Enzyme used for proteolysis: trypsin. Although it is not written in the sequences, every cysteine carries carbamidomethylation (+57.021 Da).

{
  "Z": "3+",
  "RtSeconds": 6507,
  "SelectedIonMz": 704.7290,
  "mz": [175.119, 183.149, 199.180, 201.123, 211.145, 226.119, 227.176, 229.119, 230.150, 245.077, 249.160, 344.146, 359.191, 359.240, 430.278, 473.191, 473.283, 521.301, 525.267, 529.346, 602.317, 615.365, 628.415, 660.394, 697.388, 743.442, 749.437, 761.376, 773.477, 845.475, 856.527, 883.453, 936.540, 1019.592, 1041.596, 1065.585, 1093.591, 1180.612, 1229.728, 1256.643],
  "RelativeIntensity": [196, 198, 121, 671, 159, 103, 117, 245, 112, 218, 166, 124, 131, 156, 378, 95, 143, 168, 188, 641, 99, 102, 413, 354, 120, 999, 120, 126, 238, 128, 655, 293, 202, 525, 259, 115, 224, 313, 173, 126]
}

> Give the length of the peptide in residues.
Peptide length = 20 residues.

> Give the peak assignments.
y1 175.119
int. PL-CO 183.149
int. PL 211.145
int. PGA 226.119
b2 230.150
b3 359.191
y3 359.240
y4 430.278
int. PGALGE 525.267
y5 529.346
int. PLYLD 602.317
y11^2 615.365
y6 628.415
b7 697.388
y7 743.442
y8 856.527
b9 883.453
y9 1019.592
b11 1093.591
y11 1229.728
b12 1256.643

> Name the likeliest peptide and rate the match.
TKEPGALGEPLYLDVVAALR
ID confidence: 0.99
Other possibilities: none
Probable second peptide in the scan: DIDEYLGLETLK, charge 2, m/z 704.86; its peaks: b2 229.119, b3 344.146, b4 473.191, y6 660.394, y7 773.477, y8 936.540, y9 1065.585, y10 1180.612